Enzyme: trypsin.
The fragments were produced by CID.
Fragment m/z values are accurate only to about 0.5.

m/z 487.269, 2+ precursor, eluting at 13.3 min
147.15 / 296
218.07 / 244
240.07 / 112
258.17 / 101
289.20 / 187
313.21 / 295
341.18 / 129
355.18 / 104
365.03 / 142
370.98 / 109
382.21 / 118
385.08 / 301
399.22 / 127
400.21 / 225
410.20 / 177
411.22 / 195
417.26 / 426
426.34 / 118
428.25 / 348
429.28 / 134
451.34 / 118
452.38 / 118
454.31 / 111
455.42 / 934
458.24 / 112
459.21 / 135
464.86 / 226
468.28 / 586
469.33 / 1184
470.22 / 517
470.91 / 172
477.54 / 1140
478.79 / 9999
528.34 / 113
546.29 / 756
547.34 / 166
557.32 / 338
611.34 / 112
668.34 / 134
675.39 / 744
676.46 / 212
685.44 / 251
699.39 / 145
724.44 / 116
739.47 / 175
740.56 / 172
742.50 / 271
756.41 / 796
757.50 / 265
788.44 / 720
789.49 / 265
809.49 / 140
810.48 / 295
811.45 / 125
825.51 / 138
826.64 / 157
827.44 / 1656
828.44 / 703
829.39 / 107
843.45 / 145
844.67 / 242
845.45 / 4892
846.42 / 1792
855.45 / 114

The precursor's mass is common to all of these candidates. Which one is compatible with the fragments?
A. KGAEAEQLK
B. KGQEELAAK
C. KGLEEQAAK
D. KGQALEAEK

KGLEEQAAK (C). Ion matches (b and y): 4 for A, 8 for B, 13 for C and 5 for D.

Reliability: 99%
Peak assignments: 147.15 y1; 218.07 y2; 417.26 y4; 546.29 y5; 675.39 y6; 788.44 y7; 845.45 y8; 428.25 b4; 557.32 b5; 685.44 b6; 756.41 b7; 827.44 b8; 810.48 b8-NH3; 429.28 b4 isotope; 547.34 y5 isotope; 676.46 y6 isotope; 757.50 b7 isotope; 789.49 y7 isotope; 811.45 b8-NH3 isotope; 846.42 y8 isotope